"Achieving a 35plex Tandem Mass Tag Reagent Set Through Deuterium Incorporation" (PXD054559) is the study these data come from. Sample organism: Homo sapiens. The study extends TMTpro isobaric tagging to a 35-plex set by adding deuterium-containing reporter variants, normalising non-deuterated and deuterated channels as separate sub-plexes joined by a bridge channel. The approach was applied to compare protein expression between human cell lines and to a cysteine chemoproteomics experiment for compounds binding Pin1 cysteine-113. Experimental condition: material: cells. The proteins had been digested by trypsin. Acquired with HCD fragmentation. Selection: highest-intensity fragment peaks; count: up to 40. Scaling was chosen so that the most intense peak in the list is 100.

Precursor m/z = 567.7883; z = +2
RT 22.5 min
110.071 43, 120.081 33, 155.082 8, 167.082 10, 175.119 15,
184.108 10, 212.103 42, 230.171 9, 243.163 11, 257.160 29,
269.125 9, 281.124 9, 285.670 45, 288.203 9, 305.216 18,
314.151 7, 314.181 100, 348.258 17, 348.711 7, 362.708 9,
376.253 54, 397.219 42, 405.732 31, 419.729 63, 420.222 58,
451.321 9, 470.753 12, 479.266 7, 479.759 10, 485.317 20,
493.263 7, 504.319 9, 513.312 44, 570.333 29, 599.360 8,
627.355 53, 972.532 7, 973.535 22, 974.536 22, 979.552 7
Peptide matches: {"[+304.2071]-AHGGPNFM": "99%"}
Mods: a TMTpro tag on the N-terminus; Precursor error: +0.7 ppm
Fragment ions: 314.181 (b4(2+)), 419.729 (b6(2+)), 376.253 (b1), 627.355 (b4), 513.312 (b2), 110.071 (imm. H), 212.103 (PN internal), 120.081 (imm. F), 570.333 (b3), 485.317 (a2), 305.216 (tag ion), 348.258 (a1), 184.108 (PN-28 internal), 269.125 (GPN internal), 362.708 (b5(2+)), 599.360 (a4), 155.082 (GP internal), 493.263 (b7(2+))